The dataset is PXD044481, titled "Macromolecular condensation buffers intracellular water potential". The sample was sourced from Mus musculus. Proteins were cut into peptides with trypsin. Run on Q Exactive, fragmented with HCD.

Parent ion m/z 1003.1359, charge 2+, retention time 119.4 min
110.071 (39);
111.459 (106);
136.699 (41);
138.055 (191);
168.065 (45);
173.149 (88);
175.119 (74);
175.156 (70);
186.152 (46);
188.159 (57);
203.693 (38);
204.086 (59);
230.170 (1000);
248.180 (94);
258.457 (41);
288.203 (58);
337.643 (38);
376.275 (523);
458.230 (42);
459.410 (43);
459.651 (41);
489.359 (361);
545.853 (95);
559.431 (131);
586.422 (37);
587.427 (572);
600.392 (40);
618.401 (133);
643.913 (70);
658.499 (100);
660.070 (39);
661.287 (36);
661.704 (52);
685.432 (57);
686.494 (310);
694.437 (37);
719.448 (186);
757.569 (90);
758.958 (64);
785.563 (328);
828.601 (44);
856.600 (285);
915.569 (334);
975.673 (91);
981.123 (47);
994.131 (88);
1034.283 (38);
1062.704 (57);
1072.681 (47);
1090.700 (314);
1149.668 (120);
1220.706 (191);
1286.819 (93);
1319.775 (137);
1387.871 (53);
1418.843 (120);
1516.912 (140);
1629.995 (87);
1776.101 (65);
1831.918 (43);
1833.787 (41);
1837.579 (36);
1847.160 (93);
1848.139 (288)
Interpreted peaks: 230.170 whole tag, 376.275 y1, 489.359 y2, 545.853 b6++, 559.431 a1, 587.427 b1, 600.392 y3-H2O, 618.401 y3, 643.913 b8++, 658.499 a2, 685.432 b9-H2O++, 686.494 b2, 694.437 b9++, 719.448 y4, 757.569 a3, 758.958 b10++, 785.563 b3, 828.601 a4, 856.600 b4, 915.569 y6, 994.131 p-H2O++, 1062.704 a6, 1072.681 b6-H2O, 1090.700 b6, 1149.668 y8, 1220.706 y9, 1286.819 b8, 1319.775 y10, 1387.871 b9, 1418.843 y11, 1516.912 b10, 1629.995 b11
Rank 1: (tmt)-K(tmt)VVAFSPVTELK(tmt)
Match probability: 99%
Mods: a TMT 6/10/11-plex tag on the N-terminus, a TMT 6/10/11-plex tag on K1 and a TMT 6/10/11-plex tag on K12
Elemental formula: C86[13C]12H164N17[15N]3O23
Theoretical neutral mass: 2004.2592 Da
Share of listed intensity explained: 75%
Bond coverage: 9 of 11
Protein: ATP-dependent 6-phosphofructokinase, liver type (Pfkl, P12382)